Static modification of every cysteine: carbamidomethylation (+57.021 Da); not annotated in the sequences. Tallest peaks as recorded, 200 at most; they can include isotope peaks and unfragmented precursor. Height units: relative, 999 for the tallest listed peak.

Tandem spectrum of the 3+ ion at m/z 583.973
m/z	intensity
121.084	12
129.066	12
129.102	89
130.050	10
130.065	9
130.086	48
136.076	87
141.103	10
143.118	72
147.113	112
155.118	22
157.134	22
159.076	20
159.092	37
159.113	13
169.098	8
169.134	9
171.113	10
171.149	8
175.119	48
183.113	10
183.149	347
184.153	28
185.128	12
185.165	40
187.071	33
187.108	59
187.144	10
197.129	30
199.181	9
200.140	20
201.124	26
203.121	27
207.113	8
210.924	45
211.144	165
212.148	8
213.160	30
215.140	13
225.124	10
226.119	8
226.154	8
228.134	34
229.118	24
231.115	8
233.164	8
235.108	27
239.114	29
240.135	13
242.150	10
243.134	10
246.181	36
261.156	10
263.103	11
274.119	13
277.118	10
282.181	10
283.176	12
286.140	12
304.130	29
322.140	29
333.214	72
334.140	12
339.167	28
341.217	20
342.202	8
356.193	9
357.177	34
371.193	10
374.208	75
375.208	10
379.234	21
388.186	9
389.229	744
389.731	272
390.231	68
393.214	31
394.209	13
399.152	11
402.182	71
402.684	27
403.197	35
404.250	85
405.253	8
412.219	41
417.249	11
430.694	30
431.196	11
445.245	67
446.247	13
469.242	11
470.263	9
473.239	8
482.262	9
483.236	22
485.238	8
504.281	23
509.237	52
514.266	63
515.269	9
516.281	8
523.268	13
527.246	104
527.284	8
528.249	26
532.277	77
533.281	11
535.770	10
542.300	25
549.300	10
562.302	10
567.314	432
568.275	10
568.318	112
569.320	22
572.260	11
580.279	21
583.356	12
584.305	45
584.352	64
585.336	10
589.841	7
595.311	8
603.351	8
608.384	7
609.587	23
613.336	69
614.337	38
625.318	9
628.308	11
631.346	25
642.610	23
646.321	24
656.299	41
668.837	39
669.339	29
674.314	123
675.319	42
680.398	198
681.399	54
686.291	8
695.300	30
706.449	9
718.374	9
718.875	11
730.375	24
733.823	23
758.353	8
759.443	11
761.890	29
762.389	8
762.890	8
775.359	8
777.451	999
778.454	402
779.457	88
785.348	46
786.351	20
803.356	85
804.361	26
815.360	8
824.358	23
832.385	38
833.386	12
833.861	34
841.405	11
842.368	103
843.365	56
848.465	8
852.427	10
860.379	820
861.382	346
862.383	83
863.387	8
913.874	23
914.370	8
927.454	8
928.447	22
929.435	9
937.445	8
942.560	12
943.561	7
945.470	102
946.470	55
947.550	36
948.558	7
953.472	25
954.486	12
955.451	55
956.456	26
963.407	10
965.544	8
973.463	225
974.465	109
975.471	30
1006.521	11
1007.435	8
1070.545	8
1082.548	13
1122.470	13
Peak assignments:
y1 +K 147.113
y2 +V 246.181
y3 +S 333.214
y4 +A 404.250
y5 +Y 567.314
y6 +I 680.398
y7 +P 777.451
y7++ 389.229
y9 +GI 947.550
b1 +[+26.0157]-K 155.118
b2 +A 226.154
b3 +G 283.176
b4 +E 412.219
b5 +D 527.246
b6 +F 674.314
b7 +E 803.356
b7++ 402.182
b8 +G 860.379
b8++ 430.694
b9 +I 973.463
y1-H2O 129.102
y1-NH3 130.086
y5-H2O 549.300
y7-H2O 759.443
b4-H2O 394.209
b5-H2O 509.237
b6-H2O 656.299
b7-H2O 785.348
b8-H2O 842.368
b9-H2O 955.451
a6 646.321
a7 775.359
a8 832.385
a9 945.470
AG internal 129.066
GI-CO internal 143.118
AS internal 159.076
SV-CO internal 159.113
SV-H2O internal 169.098
GI internal 171.113
IP-CO internal 183.149
GE internal 187.071
SV internal 187.108
YA-CO internal 207.113
IP internal 211.144
YA internal 235.108
DF internal 263.103
FE internal 277.118
YAS-H2O internal 304.130
YAS internal 322.140
FEG internal 334.140
PIY internal 374.208
PIYA internal 445.245
PIYAS internal 532.277
PIYASV internal 631.346
Y immonium 136.076
IP-CO internal 13C 184.153
IP internal 13C 212.148
PIY internal 13C 375.208
y7++ 13C 389.731
y7++ 13C2 390.231
b7++ 13C 402.684
y4 13C 405.253
b8++ 13C 431.196
PIYA internal 13C 446.247
b5 13C 528.249
PIYAS internal 13C 533.281
y5 13C 568.318
y5 13C2 569.320
b6 13C 675.319
y6 13C 681.399
y7 13C 778.454
y7 13C2 779.457
b7-H2O 13C 786.351
b7 13C 804.361
a8 13C 833.386
b8-H2O 13C 843.365
b8 13C 861.382
b8 13C2 862.383
b8 13C3 863.387
a9 13C 946.470
y9 13C 948.558
b9-H2O 13C 956.456
b9 13C 974.465
b9 13C2 975.471
Interpretation: [+26.0157]-KAGEDFEGIPIYASVK (80%)
Precursor neutral mass: 1748.897 Da

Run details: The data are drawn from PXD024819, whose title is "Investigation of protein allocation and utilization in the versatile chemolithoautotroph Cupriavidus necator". This one is from Cupriavidus necator H16. Protein digestion was performed with trypsin. The instrument in this experiment was Q Exactive HF; ions were fragmented by HCD.